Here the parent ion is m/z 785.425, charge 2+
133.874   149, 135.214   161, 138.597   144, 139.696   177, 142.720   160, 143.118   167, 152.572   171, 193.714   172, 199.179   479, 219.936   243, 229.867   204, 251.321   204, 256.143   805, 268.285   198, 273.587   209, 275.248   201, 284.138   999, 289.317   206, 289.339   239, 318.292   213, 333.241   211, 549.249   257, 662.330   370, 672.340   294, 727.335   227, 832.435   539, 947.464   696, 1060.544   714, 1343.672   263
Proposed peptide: LLPWIDGLLDASEK (prob. 90%)
Mods: none | Molecular formula: C73H116N16O22 | Monoisotopic mass: 1568.8450 Da | Share of listed intensity explained: 40% | Observed mass: 1568.835 Da
Ion assignments:
133.874   149 <?>, 135.214   161 <?>, 138.597   144 <?>, 139.696   177 <?>, 142.720   160 <?>, 143.118   167 <?>, 152.572   171 <?>, 193.714   172 <?>, 199.179   479 <a2>, 219.936   243 <?>, 229.867   204 <?>, 251.321   204 <?>, 256.143   805 <?>, 268.285   198 <?>, 273.587   209 <?>, 275.248   201 <?>, 284.138   999 <?>, 289.317   206 <?>, 289.339   239 <?>, 318.292   213 <?>, 333.241   211 <?>, 549.249   257 <y5>, 662.330   370 <y6>, 672.340   294 <y12(2+)>, 727.335   227 <?>, 832.435   539 <y8>, 947.464   696 <y9>, 1060.544   714 <y10>, 1343.672   263 <y12>

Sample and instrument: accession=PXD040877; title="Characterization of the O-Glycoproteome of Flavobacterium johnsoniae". This one is from Flavobacterium johnsoniae UW101. Recorded for this sample: strain: UW101; material: soluble fraction; extract: SDS-PAGE gel bands, trypsin digest. Proteolysis: trypsin. Data acquired on Orbitrap Fusion Lumos.